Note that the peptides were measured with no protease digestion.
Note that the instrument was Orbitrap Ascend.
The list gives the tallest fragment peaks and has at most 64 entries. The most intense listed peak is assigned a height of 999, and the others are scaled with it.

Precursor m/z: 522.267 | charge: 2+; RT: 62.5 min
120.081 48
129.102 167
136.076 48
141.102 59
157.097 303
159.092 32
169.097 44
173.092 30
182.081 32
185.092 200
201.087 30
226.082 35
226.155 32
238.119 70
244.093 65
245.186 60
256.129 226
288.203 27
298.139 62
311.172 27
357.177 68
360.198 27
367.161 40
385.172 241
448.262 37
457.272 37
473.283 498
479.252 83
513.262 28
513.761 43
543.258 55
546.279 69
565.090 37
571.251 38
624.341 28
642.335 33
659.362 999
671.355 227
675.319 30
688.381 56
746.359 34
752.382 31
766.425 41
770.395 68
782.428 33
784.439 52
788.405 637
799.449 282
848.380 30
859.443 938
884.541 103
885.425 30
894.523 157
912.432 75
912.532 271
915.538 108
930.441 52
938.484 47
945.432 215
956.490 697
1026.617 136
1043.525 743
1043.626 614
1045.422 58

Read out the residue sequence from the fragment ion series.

With a charge of 2+, the precursor at m/z 522.267 amounts to 1042.519 Da as a neutral molecule.

Stepping through the y ions from the C-terminus, beginning from water plus a proton (19.018):
y2 288.203: +269.185 = a gap consistent with L/I + R
y4 473.283: +185.080 = a gap consistent with A + N, or G + Q
y5 659.362: +186.079 = W
y6 788.405: +129.043 = E
y7 859.443: +71.038 = A
y8 956.490: +97.047 = P
How far from the last y ion to MH+? 87.04 = S

b series from the N-terminal end, starting value H+ (1.007):
b2 185.092: +184.085 = a gap consistent with P + S
b3 256.129: +71.037 = A
b4 385.172: +129.043 = E
b5 571.251: +186.079 = W
b ion 912.432: +341.181 = an unread stretch
MH+ less water exceeds the last b ion by 113.08, corresponding to L/I

Between the cleavages of b 912.432 and y 288.203, by the precursor mass: 156.10 = R

These steps get as far as SPAEW[gap 185.080]RL, leaving the gaps open. Mass does not tell L from I, so L stands for either.

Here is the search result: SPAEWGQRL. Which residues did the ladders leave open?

185.080 Da is GQ, whose residues add up to 185.080.
Whole peptide: calculated 1042.520 Da, measured 1042.519.

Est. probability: 0.99
Peak assignments: internal-PA-CO at 141.102 | a2+ at 157.097 | imm(W) at 159.092 | internal-PA at 169.097 | internal-AE-CO at 173.092 | b2+ at 185.092 | internal-AE at 201.087 | b3-H2O+ at 238.119 | b3+ at 256.129 | y2+ at 288.203 | internal-PAE at 298.139 | a4+ at 357.177 | b4-H2O+ at 367.161 | b4+ at 385.172 | y4+ at 473.283 | precursor-H2O++ at 513.262 | a5+ at 543.258 | b5+ at 571.251 | y5-NH3+ at 642.335 | y5+ at 659.362 | y6-H2O+ at 770.395 | y6+ at 788.405 | y7+ at 859.443 | b8+ at 912.432 | y8-H2O+ at 938.484 | y8+ at 956.490 | precursor+ at 1043.525
Probable second peptide in the scan: KPLSNMKIL (2+), giving b2+ at 226.155 | y2+ at 245.186 | b6+ at 671.355 | b7+ at 799.449 | b8+ at 912.532 | y8+ at 915.538